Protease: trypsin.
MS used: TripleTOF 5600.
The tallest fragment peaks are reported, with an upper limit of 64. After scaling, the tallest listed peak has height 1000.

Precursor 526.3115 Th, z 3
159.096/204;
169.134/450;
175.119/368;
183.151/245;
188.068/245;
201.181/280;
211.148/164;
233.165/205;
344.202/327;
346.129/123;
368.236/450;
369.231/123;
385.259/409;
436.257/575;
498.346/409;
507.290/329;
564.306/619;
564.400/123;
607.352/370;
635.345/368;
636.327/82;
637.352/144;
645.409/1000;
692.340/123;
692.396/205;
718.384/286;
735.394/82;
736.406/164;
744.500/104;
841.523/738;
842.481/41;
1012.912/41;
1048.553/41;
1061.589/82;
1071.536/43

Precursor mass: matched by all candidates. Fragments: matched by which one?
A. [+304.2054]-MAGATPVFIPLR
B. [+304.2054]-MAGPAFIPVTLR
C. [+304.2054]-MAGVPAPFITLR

[+304.2054]-MAGATPVFIPLR, listed as A. The b and y ion matches total 10 for A, 4 for B and 4 for C.

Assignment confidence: 99%
Ion assignments:
175.119	y1
368.236	y3-NH3
385.259	y3
436.257	b1
498.346	y4
507.290	b2
564.306	b3
607.352	a4
635.345	b4
645.409	y5
718.384	b5-H2O
736.406	b5
841.523	y7
1061.589	b8-H2O